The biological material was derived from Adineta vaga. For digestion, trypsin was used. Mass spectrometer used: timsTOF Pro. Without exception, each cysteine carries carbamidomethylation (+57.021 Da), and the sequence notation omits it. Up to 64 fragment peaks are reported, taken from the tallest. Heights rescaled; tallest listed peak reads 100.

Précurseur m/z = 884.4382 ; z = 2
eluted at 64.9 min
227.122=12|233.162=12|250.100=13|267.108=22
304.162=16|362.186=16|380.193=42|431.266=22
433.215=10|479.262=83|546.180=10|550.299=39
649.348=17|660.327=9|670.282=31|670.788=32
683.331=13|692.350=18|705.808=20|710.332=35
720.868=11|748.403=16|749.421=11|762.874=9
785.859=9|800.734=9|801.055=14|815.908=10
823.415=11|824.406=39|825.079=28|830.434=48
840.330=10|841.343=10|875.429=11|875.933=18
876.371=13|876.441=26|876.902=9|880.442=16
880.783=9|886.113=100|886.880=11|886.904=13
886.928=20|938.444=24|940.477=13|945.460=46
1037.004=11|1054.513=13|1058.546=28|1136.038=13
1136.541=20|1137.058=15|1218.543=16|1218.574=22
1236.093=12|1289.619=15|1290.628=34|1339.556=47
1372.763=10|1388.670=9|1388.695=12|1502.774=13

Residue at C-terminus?
R, arginine.

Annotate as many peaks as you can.
304.162 y2; 660.327 y5; 830.434 y7; 945.460 y8; 1058.546 y9; 1218.574 y10; 1289.619 y11; 1388.695 y12; 815.908 y14(2+); 267.108 b2; 380.193 b3; 479.262 b4; 550.299 b5; 710.332 b6; 823.415 b7; 938.444 b8; 362.186 b3-H2O; 875.429 p-H2O(2+); 875.933 p-NH3(2+); 876.441 p-NH3(2+) iso1

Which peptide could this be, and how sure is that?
{"HEIVACIDGLLENER": "confident, 99%"}

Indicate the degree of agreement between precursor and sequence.
Compared with the calculated m/z (884.4383), the error amounts to -0.2 ppm.

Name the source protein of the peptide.
Amine oxidase domain-containing protein (EDS130_LOCUS26012, A0A814XA86, Adineta ricciae), residues 114 to 128; the same sequence is also encoded elsewhere (other genes: 1).

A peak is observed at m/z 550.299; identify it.
m/z 550.299 is due to b5, that is, the first 5 residues (HEIVA), charge 1+.

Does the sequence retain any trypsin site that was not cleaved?
It has none.